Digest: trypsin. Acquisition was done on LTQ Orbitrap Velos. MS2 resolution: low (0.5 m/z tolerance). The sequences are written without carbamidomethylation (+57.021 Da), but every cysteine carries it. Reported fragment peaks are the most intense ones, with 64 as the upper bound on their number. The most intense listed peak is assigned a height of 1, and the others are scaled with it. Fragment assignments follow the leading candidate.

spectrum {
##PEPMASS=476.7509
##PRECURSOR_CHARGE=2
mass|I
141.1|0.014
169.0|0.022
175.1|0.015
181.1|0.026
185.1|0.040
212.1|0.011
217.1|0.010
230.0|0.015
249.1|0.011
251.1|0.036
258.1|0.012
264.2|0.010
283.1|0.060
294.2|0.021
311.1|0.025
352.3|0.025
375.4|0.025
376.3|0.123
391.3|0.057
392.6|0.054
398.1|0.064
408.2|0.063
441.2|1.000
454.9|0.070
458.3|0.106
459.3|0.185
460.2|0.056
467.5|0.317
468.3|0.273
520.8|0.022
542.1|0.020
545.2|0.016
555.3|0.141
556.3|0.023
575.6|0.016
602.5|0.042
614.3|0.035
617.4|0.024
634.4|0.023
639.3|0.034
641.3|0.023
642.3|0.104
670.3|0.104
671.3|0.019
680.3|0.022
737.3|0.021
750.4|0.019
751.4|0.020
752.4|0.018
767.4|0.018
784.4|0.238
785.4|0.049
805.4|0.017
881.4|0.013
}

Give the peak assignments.
* 169.0 = b2
* 181.1 = y1
* 283.1 = b3
* 294.2 = y2
* 398.1 = b4
* 408.2 = y3
* 441.2 = y7++
* 467.5 = prec-H2O++
* 545.2 = b5
* 555.3 = y4
* 556.3 = y4 M+1
* 641.3 = b6-H2O
* 642.3 = b6-NH3
* 670.3 = y5
* 671.3 = y5 M+1
* 784.4 = y6
* 785.4 = y6 M+1

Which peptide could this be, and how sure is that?
- APNDFNLR[+6.0201] 99%

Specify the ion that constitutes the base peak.
Assignment for m/z 441.2: y7++, i.e. the last 7 residues (PNDFNLR), charge 2+.